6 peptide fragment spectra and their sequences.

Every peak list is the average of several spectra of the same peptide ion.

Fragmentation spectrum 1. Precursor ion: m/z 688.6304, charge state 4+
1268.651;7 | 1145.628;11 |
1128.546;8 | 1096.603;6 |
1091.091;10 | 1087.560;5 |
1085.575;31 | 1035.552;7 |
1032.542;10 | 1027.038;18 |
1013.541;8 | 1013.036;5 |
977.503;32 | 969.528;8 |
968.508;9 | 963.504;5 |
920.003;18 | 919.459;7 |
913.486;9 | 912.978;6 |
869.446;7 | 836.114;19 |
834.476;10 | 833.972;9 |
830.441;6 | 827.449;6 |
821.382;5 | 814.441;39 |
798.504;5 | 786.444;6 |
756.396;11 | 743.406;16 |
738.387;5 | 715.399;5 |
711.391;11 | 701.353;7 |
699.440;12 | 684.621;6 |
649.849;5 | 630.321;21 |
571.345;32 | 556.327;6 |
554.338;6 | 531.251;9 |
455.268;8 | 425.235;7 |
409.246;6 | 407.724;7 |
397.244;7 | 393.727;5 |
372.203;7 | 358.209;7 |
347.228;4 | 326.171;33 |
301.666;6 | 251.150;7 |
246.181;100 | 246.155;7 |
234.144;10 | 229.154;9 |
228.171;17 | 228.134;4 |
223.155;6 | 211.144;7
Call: STRGEVLAVGN[+0.9840]GRILENGEVKPLDVK, probability 98%
Cleavages seen: 13 of 25
Peak annotations: y2 at 246.181, y5 at 571.345, y6 at 699.440, y7 at 798.504, y15 2+ at 833.972, y15 3+ at 556.327, y17 2+ at 920.003, y18 2+ at 969.528, b5 at 531.251, b6 at 630.321, b7 at 743.406, b7 2+ at 372.203, b8 at 814.441, b8 2+ at 407.724, b13 2+ at 649.849, b16 2+ at 827.449, b18 2+ at 912.978, b19 2+ at 977.503, b20 2+ at 1027.038, b21 2+ at 1091.091, b24 3+ at 836.114, y2-H2O at 228.171, y2-NH3 at 229.154, a8 at 786.444, internal PL at 211.144, internal AVG at 228.134, internal PLD at 326.171, internal PLDV at 425.235, y15 2+ isotope at 834.476, b18 2+ isotope at 913.486

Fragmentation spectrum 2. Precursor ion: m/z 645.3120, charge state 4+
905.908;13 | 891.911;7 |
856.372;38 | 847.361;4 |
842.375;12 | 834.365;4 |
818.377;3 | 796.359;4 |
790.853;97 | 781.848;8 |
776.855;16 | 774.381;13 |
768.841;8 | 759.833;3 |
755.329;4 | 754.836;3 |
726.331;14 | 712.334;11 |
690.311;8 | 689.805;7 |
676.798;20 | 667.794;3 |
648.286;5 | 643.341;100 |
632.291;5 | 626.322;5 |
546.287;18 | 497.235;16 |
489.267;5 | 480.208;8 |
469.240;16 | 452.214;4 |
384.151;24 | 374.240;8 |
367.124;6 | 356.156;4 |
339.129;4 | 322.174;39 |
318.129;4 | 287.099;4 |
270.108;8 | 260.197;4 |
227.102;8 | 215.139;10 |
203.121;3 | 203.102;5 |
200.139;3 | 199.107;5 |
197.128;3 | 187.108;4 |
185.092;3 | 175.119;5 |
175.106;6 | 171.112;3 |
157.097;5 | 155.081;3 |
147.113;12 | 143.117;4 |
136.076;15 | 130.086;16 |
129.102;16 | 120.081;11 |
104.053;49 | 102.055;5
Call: TTDVTGTIELPEGVEM[+15.9949]VM[+15.9949]PGDNIK, probability 90%
Cleavages seen: 8 of 23
Peak annotations: y1 at 147.113, y2 at 260.197, y3 at 374.240, y4 at 489.267, y5 at 546.287, y6 at 643.341, y6 2+ at 322.174, b2 at 203.102, b3 at 318.129, y1-H2O at 129.102, y1-NH3 at 130.086, b2-H2O at 185.092, a2 at 175.106, internal PGD at 270.108, internal GDN at 287.099, internal PGDN at 384.151, internal PGDNI at 497.235, imm(E) at 102.055, imm(M) at 104.053

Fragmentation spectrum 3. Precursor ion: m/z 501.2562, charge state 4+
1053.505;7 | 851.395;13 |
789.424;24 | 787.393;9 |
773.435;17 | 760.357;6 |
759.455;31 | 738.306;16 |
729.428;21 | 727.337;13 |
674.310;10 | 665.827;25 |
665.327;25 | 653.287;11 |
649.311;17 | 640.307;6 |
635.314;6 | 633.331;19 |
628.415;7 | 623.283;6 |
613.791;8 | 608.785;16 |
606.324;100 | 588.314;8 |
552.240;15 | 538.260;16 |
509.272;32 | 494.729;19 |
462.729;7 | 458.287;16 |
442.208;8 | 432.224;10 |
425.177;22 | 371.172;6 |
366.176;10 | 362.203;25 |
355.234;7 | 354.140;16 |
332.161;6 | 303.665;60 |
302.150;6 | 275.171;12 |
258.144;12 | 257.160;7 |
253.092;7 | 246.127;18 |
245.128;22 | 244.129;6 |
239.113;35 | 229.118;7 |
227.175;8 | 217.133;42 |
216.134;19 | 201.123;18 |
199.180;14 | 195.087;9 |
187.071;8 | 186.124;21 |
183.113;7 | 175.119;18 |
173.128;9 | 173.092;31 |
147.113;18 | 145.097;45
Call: THDAIDGKPFSGAVPFGSAK, probability 99%
Cleavages seen: 11 of 19
Peak annotations: y1 at 147.113, y4 at 362.203, y5 at 509.272, y6 at 606.324, y6 2+ at 303.665, y16 2+ at 789.424, b2 at 239.113, b3 at 354.140, b4 at 425.177, b5 at 538.260, b6 at 653.287, b12 2+ at 613.791, b13 2+ at 649.311, y2-NH3 at 201.123, y4-NH3 2+ at 173.092, y6-H2O at 588.314, b13-H2O 2+ at 640.307, internal GK at 186.124, internal DA at 187.071, internal PF-CO at 217.133, internal ID at 229.118, internal PF at 245.128, internal HD at 253.092, internal PFG at 302.150, internal PFS at 332.161

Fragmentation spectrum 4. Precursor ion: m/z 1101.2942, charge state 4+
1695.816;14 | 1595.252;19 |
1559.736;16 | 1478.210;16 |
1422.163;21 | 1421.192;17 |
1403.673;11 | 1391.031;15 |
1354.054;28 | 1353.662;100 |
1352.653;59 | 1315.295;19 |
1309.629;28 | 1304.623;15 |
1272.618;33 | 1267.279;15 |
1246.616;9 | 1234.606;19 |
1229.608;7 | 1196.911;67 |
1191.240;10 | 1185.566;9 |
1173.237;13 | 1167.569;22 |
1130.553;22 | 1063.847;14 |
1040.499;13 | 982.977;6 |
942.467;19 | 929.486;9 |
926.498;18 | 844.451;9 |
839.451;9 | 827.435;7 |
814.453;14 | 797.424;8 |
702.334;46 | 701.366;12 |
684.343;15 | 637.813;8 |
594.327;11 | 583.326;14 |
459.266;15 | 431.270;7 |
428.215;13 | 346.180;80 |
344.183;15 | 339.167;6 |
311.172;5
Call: TMLLQNIAQSIAYNHPDC[+57.0215]VLM[+15.9949]VLLIDERPEEVTEM[+15.9949]QR, probability 85%
Cleavages seen: 13 of 36
Peak annotations: y20 2+ at 1246.616, y22 2+ at 1352.653, y23 2+ at 1421.192, y24 2+ at 1478.210, y25 2+ at 1559.736, y26 2+ at 1595.252, y26 3+ at 1063.847, y28 3+ at 1130.553, y29 3+ at 1173.237, y30 3+ at 1196.911, y31 3+ at 1234.606, y32 3+ at 1272.618, y33 3+ at 1315.295, b3 at 346.180, b4 at 459.266, b6 at 701.366, b7 at 814.453, b6-NH3 at 684.343, b7-NH3 at 797.424, a4 at 431.270

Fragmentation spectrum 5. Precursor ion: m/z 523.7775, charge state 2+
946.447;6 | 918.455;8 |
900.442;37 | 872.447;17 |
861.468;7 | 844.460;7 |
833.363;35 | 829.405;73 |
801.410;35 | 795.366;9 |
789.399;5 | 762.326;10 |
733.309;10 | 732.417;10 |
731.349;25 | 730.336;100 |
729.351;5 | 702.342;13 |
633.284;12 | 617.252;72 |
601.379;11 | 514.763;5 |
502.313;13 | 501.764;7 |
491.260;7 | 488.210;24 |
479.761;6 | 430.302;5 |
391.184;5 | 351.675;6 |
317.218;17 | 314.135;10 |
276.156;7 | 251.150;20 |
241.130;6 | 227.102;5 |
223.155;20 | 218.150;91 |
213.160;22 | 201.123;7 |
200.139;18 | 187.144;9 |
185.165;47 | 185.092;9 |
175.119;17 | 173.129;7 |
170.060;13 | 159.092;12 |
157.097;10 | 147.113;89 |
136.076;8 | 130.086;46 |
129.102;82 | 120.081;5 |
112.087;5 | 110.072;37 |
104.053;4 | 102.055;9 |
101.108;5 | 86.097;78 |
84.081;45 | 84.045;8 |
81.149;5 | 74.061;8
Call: TRDN[+0.9840]EIVAK, probability 99%
Cleavages seen: 6 of 8
Peak annotations: y1 at 147.113, y2 at 218.150, y3 at 317.218, y4 at 430.302, y7 at 789.399, b4 at 488.210, b5 at 617.252, b6 at 730.336, b7 at 829.405, b8 at 900.442, y1-H2O at 129.102, y1-NH3 at 130.086, y2-H2O at 200.139, y2-NH3 at 201.123, b2-NH3 at 241.130, a1 at 74.061, a6 at 702.342, a7 at 801.410, a8 at 872.447, internal IV-CO at 185.165, internal IV at 213.160, imm(E-H2O) at 84.045, imm(K-NH3) at 84.081, imm(L/I) at 86.097, imm(K) at 101.108, imm(E) at 102.055, imm(R-NH3) at 112.087, b6 isotope at 731.349

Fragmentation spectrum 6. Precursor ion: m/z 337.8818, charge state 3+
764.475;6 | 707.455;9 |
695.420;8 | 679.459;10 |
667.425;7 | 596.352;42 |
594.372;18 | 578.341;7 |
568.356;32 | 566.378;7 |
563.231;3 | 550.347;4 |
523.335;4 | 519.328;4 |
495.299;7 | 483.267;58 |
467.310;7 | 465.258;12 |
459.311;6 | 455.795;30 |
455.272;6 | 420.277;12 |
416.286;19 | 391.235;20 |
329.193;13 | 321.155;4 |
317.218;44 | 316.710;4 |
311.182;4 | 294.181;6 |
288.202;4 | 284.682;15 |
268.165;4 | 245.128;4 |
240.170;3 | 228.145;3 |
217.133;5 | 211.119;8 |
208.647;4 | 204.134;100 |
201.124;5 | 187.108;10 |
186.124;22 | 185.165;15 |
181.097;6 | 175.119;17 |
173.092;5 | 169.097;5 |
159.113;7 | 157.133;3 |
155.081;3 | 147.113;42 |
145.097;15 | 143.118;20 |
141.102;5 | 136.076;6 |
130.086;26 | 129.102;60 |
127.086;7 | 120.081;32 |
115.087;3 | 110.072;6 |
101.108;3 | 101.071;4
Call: TARPGIVIGK, probability 99%
Cleavages seen: 8 of 9
Peak annotations: y1 at 147.113, y2 at 204.134, y3 at 317.218, y3 2+ at 159.113, y4 at 416.286, y4 2+ at 208.647, y8 2+ at 420.277, y9 2+ at 455.795, b2 at 173.092, b3 at 329.193, b5 at 483.267, b6 at 596.352, b7 at 695.420, y1-H2O at 129.102, y1-NH3 at 130.086, y2-H2O at 186.124, y2-NH3 at 187.108, b2-H2O at 155.081, b3-H2O at 311.182, b5-H2O at 465.258, b6-H2O at 578.341, a2 at 145.097, a5 at 455.272, a6 at 568.356, a7 at 667.425, internal AR at 228.145, internal PGI at 268.165, imm(K) at 101.108

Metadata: Sample species: Escherichia coli. Tandem mass spectra were obtained by HCD.